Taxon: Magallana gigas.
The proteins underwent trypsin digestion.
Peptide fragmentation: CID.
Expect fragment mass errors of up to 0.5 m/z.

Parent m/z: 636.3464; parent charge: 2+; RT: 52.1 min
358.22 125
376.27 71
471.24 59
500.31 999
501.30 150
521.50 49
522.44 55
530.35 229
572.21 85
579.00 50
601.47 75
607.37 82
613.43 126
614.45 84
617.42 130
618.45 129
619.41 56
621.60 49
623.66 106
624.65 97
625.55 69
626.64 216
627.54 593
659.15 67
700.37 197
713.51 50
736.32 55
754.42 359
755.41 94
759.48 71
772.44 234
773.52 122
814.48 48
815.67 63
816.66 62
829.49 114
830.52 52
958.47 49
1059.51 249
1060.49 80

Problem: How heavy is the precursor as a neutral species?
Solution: Applying (m/z − 1.00728) × 2 yields 1270.678 Da.

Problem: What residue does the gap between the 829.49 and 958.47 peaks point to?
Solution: Spacing 128.98 -> glutamate (E), residue mass 129.04.

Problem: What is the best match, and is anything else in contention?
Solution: VITEESIPGAQK - almost certain

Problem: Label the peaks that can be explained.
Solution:
* 500.31 = y5
* 501.30 = y5 iso1
* 530.35 = y10²⁺
* 572.21 = b5
* 613.43 = y6
* 627.54 = precursor-H2O²⁺
* 700.37 = y7
* 754.42 = b7-H2O
* 755.41 = b7-H2O iso1
* 772.44 = b7
* 773.52 = b7 iso1
* 829.49 = y8
* 830.52 = y8 iso1
* 958.47 = y9
* 1059.51 = y10
* 1060.49 = y10 iso1

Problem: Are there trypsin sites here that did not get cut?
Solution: No.